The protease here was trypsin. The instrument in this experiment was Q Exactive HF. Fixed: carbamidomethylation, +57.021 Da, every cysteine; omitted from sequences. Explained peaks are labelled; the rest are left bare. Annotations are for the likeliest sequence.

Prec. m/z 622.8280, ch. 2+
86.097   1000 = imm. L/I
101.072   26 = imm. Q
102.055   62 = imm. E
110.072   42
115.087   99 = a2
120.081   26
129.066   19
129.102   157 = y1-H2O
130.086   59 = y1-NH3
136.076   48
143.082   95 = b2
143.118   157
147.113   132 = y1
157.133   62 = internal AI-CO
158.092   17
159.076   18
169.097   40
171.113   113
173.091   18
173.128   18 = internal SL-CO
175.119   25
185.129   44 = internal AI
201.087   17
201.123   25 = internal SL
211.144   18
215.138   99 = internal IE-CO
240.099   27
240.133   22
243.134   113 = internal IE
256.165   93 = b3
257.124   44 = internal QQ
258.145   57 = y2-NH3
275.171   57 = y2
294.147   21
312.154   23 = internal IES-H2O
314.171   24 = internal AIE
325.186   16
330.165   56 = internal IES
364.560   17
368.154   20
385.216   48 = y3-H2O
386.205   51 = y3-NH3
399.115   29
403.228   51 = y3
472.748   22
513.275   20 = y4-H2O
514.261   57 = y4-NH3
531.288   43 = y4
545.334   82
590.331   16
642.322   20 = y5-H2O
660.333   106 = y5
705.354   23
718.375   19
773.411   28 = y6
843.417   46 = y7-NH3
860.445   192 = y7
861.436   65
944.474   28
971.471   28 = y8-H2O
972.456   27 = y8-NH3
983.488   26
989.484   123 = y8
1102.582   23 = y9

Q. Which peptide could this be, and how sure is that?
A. AAIESLEQQQK (confidence 99%)

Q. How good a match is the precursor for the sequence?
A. With a calculated m/z of 622.8277, the error comes to +0.5 ppm.

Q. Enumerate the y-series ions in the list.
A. y1, y2, y3, y4, y5, y6, y7, y8 and y9.

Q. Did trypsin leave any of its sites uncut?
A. None.